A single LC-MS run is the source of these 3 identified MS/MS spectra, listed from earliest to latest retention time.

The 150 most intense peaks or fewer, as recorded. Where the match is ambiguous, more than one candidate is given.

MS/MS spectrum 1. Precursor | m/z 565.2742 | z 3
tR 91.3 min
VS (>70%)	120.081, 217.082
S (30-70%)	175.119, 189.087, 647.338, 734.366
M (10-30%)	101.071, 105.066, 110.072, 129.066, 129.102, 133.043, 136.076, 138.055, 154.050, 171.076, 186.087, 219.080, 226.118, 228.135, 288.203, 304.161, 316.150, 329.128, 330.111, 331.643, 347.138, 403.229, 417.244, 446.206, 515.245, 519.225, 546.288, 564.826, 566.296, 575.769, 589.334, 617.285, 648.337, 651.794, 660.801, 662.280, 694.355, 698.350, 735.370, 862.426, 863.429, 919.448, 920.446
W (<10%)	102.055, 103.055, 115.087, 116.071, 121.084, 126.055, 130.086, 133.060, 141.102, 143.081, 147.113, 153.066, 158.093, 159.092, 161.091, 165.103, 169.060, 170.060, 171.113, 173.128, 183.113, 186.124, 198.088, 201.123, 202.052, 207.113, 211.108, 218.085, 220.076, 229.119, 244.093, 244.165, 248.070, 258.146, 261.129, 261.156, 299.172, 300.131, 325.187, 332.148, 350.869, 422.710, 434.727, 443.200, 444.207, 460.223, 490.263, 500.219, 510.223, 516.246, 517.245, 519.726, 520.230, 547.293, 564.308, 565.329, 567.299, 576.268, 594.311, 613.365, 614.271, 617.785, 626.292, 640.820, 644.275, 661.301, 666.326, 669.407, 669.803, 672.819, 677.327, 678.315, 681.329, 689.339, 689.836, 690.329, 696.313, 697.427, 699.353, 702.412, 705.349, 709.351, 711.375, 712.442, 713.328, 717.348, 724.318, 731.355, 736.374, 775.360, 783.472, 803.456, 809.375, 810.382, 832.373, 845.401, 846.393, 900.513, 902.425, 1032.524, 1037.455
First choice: SEVQAM(+15.99)LGQSTEELR [99%]
Explained intensity: 40% | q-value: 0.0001 | Neutral mass: 1692.801 Da | Residues the ladder does not order: S1-E2
Peaks accounted for:
101.071  Q immonium
102.055  E immonium
158.093  y1-NH3
175.119  y1
189.087  a2
217.082  b2
218.085  b2 isotope
288.203  y2
299.172  int(VQA)
316.150  b3
347.138  int(QAM(+15.99))
417.244  y3
422.710  y7-H2O²⁺
444.207  b4
446.206  int(VQAM(+15.99))
460.223  y8²⁺
515.245  b5
516.246  b5 isotope
546.288  y4
547.293  y4 isotope
644.275  b6-H2O
647.338  y5
648.337  y5 isotope
662.280  b6
689.836  y12²⁺
717.348  y6-NH3
734.366  y6
735.370  y6 isotope
736.374  y6 2nd isotope
775.360  b7
845.401  y7-NH3
862.426  y7
863.429  y7 isotope
902.425  y8-NH3
919.448  y8
920.446  y8 isotope
1032.524  y9

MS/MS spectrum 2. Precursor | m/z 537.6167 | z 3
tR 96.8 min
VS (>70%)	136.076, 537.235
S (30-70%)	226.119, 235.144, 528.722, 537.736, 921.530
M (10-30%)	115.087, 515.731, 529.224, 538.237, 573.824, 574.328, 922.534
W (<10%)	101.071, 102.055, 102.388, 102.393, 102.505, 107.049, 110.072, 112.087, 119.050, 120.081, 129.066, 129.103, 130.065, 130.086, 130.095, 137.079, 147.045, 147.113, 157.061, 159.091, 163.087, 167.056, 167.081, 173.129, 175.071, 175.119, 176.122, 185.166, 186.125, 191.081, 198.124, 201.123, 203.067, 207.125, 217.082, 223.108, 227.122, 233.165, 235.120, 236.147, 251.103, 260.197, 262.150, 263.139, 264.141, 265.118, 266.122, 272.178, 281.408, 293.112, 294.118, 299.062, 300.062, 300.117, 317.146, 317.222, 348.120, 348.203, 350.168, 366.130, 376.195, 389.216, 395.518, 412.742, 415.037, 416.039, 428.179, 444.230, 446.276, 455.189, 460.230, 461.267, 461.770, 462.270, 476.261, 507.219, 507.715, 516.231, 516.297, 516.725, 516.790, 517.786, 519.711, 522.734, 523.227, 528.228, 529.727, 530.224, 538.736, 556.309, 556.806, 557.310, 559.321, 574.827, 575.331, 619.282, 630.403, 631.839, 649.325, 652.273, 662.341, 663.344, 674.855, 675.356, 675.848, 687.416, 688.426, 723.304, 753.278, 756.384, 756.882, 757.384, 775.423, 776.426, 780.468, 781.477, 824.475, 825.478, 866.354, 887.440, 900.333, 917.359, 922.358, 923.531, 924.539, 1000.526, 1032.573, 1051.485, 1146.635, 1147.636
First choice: VYSDPQPHIQWLK [99%]
Explained intensity: 54% | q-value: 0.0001 | Neutral mass: 1609.828 Da | Residues the ladder does not order: P5-Q6, I9-Q10
Peaks accounted for:
101.071  Q immonium
110.072  H immonium
129.103  y1-H2O
130.086  y1-NH3
136.076  Y immonium
137.079  Y immonium isotope
147.113  y1
159.091  W immonium
175.071  int(SD-CO)
198.124  int(PQ-CO)
203.067  int(SD)
207.125  int(PH-CO)
223.108  int(YS-CO)
226.119  int(PQ)
227.122  int(PQ) isotope
235.120  int(PH)
235.144  a2
236.147  a2 isotope
251.103  int(YS)
260.197  y2
263.139  b2
264.141  b2 isotope
300.117  int(SDP)
348.120  int(YSD-H2O)
348.203  int(PHI)
350.168  b3
366.130  int(YSD)
412.742  y6²⁺
428.179  int(SDPQ)
446.276  y3
460.230  int(PQPH)
461.267  y7²⁺
461.770  y7²⁺ isotope
462.270  y7²⁺ 2nd isotope
476.261  int(QPHI)
516.790  y8-NH3²⁺
573.824  y9²⁺
574.328  y9²⁺ isotope
574.827  y9²⁺ 2nd isotope
575.331  y9²⁺ 3rd isotope
662.341  int(PHIQW)
663.344  int(PHIQW) isotope
674.855  y11²⁺
675.356  y11²⁺ isotope
687.416  y5
756.384  y12²⁺
756.882  y12²⁺ isotope
757.384  y12²⁺ 2nd isotope
775.423  int(PHIQWL)
776.426  int(PHIQWL) isotope
824.475  y6
825.478  y6 isotope
921.530  y7
922.534  y7 isotope
923.531  y7 2nd isotope
924.539  y7 3rd isotope
1146.635  y9
1147.636  y9 isotope

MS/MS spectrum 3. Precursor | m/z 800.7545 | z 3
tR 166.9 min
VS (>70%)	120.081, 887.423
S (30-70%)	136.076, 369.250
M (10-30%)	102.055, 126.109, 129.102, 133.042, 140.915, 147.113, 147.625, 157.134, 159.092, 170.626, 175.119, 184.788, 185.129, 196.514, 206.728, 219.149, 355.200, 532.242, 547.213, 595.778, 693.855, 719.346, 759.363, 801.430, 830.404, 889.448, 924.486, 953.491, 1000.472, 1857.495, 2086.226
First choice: AIIAWMEKNPFVLGANLNGGER [90%]
Explained intensity: 42% | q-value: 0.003 | Neutral mass: 2399.242 Da | Residues the ladder does not order: A1-I2, I3-A4, W5-L13, N16-L17, N18-E21
Peaks accounted for:
102.055  E immonium
120.081  F immonium
157.134  a2
159.092  W immonium
175.119  y1
185.129  b2
369.250  b4
532.242  y5
759.363  y7
830.404  y8
887.423  y9

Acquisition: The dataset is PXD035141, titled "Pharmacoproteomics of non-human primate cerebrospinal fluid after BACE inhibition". Sample organism: Macaca mulatta. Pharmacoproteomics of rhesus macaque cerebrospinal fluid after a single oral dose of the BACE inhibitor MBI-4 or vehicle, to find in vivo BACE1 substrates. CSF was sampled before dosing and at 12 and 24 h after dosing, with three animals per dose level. Sample details: material: cerebrospinal fluid. Protein cleavage by trypsin. Instrument: Q Exactive (fragmentation by HCD).